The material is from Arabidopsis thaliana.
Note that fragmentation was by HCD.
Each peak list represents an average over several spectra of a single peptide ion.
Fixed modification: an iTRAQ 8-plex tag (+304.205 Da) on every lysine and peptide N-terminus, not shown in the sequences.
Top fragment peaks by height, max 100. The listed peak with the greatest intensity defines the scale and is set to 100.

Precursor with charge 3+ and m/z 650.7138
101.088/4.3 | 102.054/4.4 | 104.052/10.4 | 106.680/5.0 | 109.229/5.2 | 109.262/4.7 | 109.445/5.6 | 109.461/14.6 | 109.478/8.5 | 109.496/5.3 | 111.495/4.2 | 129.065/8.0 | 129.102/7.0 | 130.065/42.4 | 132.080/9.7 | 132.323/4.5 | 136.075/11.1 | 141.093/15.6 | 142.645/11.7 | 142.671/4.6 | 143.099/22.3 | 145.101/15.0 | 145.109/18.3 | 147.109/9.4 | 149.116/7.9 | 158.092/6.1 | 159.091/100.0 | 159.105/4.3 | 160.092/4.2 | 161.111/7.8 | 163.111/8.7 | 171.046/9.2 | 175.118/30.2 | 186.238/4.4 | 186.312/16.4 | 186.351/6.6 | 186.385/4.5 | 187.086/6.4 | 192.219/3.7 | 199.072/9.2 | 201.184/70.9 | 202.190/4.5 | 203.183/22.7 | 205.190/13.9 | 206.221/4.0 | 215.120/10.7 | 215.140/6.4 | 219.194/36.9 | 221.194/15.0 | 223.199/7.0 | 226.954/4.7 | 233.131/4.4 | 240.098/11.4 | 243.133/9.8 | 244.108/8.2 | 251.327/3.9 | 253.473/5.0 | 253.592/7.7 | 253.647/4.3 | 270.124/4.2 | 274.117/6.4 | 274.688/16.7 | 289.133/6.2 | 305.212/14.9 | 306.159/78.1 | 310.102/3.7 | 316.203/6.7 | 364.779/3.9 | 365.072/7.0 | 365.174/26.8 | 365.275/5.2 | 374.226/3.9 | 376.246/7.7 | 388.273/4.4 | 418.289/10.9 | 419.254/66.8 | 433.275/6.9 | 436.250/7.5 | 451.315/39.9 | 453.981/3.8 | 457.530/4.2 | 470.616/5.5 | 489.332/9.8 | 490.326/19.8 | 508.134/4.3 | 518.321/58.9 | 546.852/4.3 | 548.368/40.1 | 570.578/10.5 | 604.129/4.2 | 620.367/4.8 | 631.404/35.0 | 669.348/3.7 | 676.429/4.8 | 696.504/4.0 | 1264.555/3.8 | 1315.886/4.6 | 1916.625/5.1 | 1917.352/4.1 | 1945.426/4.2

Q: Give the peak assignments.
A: 451.315 (y1+) | 548.368 (y2+) | 274.688 (y2++) | 676.429 (y4+) | 419.254 (b1+) | 518.321 (b2+) | 631.404 (b3+) | 490.326 (a2+) | 102.054 (imm E) | 159.091 (imm W) | 305.212 (tag ion) | 160.092 (imm W 13C)

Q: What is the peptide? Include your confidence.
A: NVIIEQSWGAPK [99%]

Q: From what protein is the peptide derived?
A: Chaperonin CPN60-like 1, mitochondrial (At2g33210, Q8L7B5), residues 68 to 79.

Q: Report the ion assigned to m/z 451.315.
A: What appears at m/z 451.315 is y1+, namely the last residue (K), charge 1+.